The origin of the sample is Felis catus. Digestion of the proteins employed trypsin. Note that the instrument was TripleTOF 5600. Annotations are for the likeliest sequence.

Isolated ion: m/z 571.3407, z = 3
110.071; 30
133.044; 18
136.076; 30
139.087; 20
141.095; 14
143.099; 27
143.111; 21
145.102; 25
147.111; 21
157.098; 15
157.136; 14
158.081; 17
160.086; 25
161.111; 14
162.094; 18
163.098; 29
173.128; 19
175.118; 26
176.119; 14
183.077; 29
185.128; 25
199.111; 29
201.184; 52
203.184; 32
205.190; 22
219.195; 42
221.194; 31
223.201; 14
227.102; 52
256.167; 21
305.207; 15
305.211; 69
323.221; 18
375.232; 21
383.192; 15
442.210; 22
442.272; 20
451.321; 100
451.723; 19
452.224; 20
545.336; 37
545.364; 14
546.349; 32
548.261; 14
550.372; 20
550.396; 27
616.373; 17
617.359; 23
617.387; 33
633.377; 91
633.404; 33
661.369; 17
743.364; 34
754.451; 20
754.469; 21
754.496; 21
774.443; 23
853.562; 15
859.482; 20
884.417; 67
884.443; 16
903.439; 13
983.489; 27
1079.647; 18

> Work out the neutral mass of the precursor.
1711.000 Da, obtained as 3 × (m/z − 1.00728).

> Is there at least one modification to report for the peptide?
Yes. To be listed: acetylation on the N-terminus, an iTRAQ 8-plex tag on K3 and an iTRAQ 8-plex tag on K10.

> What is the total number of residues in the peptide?
A total of 10 residues.

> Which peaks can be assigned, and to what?
183.077 (b2-18); 451.321 (y1); 550.396 (y2); 633.377 (b3); 754.469 (y4); 859.482 (b5); 1079.647 (y7)

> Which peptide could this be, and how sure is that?
[+42.0106]-SAK[+304.2054]PEVGFVK[+304.2054] (confidence 98%)